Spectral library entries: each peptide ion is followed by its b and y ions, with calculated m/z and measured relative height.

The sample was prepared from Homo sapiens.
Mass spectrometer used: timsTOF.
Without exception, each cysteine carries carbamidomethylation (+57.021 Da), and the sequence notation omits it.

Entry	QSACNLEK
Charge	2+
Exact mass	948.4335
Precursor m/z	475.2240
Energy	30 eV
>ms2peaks
> 216.0979=599 <b2>
> 276.1554=623 <y2>
> 287.1350=439 <b3>
> 389.2395=576 <y3>
> 447.1656=415 <b4>
> 503.2824=656 <y4>
> 561.2086=406 <b5>
> 663.3130=948 <y5>
> 674.2927=552 <b6>
> 734.3502=1000 <y6>
> 803.3352=373 <b7>
> 821.3822=260 <y7>

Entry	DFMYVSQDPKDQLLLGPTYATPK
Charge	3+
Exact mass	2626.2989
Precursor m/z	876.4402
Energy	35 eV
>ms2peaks
> 345.2133=387 <y3>
> 389.2107=705 <y7²⁺>
> 394.1431=359 <b3>
> 474.2635=507 <y9²⁺>
> 530.8055=599 <y10²⁺>
> 557.2064=396 <b4>
> 656.2748=677 <b5>
> 727.8165=516 <b12²⁺>
> 777.4141=1000 <y7>
> 821.4642=300 <y15²⁺>
> 834.4356=442 <y8>
> 840.9005=387 <b14²⁺>
> 878.9776=189 <y16²⁺>
> 897.4426=452 <b15²⁺>
> 925.9533=539 <b16²⁺>
> 947.5197=180 <y9>
> 986.3924=171 <b8>
> 986.5229=143 <y18²⁺>
> 1036.0571=309 <y19²⁺>
> 1060.6038=249 <y10>
> 1117.5887=898 <y20²⁺>
> 1183.1090=424 <y21²⁺>
> 1192.5776=355 <b21²⁺>
> 1241.1040=189 <b22²⁺>
> 1416.7733=346 <y13>

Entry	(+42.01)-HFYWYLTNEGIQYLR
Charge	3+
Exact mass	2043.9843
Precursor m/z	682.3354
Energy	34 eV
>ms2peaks
> 288.2030=353 <y2>
> 327.1452=600 <b2>
> 420.1792=613 <b5²⁺>
> 451.2664=1000 <y3>
> 490.2085=347 <b3>
> 527.2451=507 <b7²⁺>
> 579.3250=513 <y4>
> 648.7878=927 <b9²⁺>
> 676.2878=653 <b4>
> 677.2986=533 <b10²⁺>
> 685.3591=373 <y11²⁺>
> 692.4090=433 <y5>
> 749.4305=793 <y6>
> 839.3511=247 <b5>
> 878.4730=667 <y7>
> 952.4352=193 <b6>
> 992.5160=347 <y8>
> 1053.4829=207 <b7>
> 1093.5636=487 <y9>
> 1167.5258=400 <b8>
> 1206.6477=427 <y10>
> 1353.5898=187 <b10>
> 1466.6740=320 <b11>

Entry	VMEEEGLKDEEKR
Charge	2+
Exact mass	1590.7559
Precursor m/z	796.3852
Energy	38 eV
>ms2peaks
> 303.2139=547 <y2>
> 561.2991=1000 <y4>
> 618.2440=589 <b5>
> 675.2654=779 <b6>
> 676.3260=526 <y5>
> 788.3495=474 <b7>
> 804.4210=811 <y6>
> 974.5266=653 <y8>
> 1031.4714=368 <b9>
> 1103.5691=547 <y9>
> 1289.5565=274 <b11>
> 1361.6543=547 <y11>

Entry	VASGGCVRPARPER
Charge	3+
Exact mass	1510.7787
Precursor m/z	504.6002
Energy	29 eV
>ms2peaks
> 258.1448=189 <b3>
> 304.1616=178 <y2>
> 372.1878=127 <b5>
> 401.2143=49 <y3>
> 570.8064=102 <y9²⁺>
> 599.3171=205 <y10²⁺>
> 627.8278=158 <y11²⁺>
> 671.3439=1000 <y12²⁺>
> 706.8624=351 <y13²⁺>
> 725.4053=167 <y6>

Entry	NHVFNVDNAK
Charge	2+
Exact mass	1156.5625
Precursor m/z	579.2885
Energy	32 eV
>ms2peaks
> 252.1091=804 <b2>
> 332.1928=978 <y3>
> 351.1775=978 <b3>
> 447.2198=1000 <y4>
> 498.2459=761 <b4>
> 660.3311=707 <y6>
> 807.3995=478 <y7>
> 826.3842=293 <b7>
> 906.4680=880 <y8>
> 1011.4643=880 <b9>

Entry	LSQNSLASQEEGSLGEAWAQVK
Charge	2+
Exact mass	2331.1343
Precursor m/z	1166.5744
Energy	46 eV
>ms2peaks
> 445.2769=324 <y4>
> 530.2569=365 <b5>
> 631.3562=386 <y5>
> 643.3409=255 <b6>
> 702.3933=255 <y6>
> 714.3781=1000 <b7>
> 888.4574=241 <y8>
> 1001.5414=427 <y9>
> 1058.5112=255 <b10>
> 1145.5950=331 <y11>
> 1274.6376=828 <y12>
> 1403.6802=345 <y13>
> 1444.6914=331 <b14>
> 1618.7708=331 <y15>
> 1689.8079=248 <y16>

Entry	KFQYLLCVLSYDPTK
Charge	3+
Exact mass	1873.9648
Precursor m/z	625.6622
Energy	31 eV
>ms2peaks
> 345.2133=315 <y3>
> 397.2340=1000 <b6²⁺>
> 404.2292=418 <b3>
> 412.2134=776 <y7²⁺>
> 623.3035=442 <y5>
> 680.3766=291 <b5>
> 708.3732=491 <b11²⁺>
> 710.3356=673 <y6>
> 793.4607=339 <b6>
> 823.4196=442 <y7>
> 922.4880=630 <y8>
> 953.4913=352 <b7>
> 1052.5597=267 <b8>

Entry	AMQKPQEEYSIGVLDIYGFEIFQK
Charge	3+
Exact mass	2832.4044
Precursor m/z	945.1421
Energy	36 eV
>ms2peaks
> 331.1435=159 <b3>
> 407.1998=466 <b7²⁺>
> 422.2398=397 <y3>
> 459.2384=233 <b4>
> 471.7211=852 <b8²⁺>
> 535.3239=381 <y4>
> 556.2912=566 <b5>
> 596.7688=376 <b10²⁺>
> 630.3190=577 <y10²⁺>
> 653.3108=651 <b11²⁺>
> 664.3665=249 <y5>
> 681.8215=931 <b12²⁺>
> 684.3497=656 <b6>
> 686.8610=317 <y11²⁺>
> 731.3558=249 <b13²⁺>
> 736.3952=529 <y12²⁺>
> 764.9059=307 <y13²⁺>
> 787.8978=365 <b14²⁺>
> 811.4349=349 <y6>
> 813.3923=593 <b7>
> 845.4113=778 <b15²⁺>
> 868.4564=423 <y7>
> 901.9533=661 <b16²⁺>
> 942.4349=196 <b8>
> 946.4957=481 <y16²⁺>
> 983.4850=640 <b17²⁺>
> 1011.9957=376 <b18²⁺>
> 1031.5197=487 <y8>
> 1085.5299=1000 <b19²⁺>
> 1105.4983=296 <b9>
> 1144.6038=180 <y9>
> 1150.0511=233 <b20²⁺>
> 1192.5303=254 <b10>
> 1206.5933=328 <b21²⁺>
> 1259.6306=799 <y10>
> 1305.6144=407 <b11>
> 1316.1707=275 <y22²⁺>
> 1344.1567=206 <b23²⁺>
> 1362.6359=323 <b12>
> 1372.7147=249 <y11>
> 1461.7042=428 <b13>
> 1471.7832=428 <y12>

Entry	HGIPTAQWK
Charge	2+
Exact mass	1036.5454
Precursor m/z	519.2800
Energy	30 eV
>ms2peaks
> 195.0876=234 <b2>
> 308.1717=792 <b3>
> 333.1921=969 <y2>
> 405.2245=377 <b4>
> 461.2507=134 <y3>
> 506.2722=234 <b5>
> 532.2878=377 <y4>
> 577.3093=501 <b6>
> 633.3355=221 <y5>
> 705.3679=349 <b7>
> 730.3882=1000 <y6>
> 843.4723=122 <y7>
> 891.4471=252 <b8>
> 900.4938=657 <y8>

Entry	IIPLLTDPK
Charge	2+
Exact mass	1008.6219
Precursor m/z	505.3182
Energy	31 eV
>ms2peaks
> 244.1656=1000 <y2>
> 324.2282=285 <b3>
> 359.1925=333 <y3>
> 460.2402=300 <y4>
> 573.3243=530 <y5>
> 686.4083=952 <y6>
> 783.4611=481 <y7>
> 896.5452=185 <y8>

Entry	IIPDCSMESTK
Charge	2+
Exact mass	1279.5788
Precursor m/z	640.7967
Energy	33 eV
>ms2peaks
> 335.1925=740 <y3>
> 464.2351=1000 <y4>
> 595.2756=626 <y5>
> 682.3076=533 <y6>
> 686.3178=313 <b6>
> 842.3383=220 <y7>
> 957.3652=367 <y8>
> 1054.4180=387 <y9>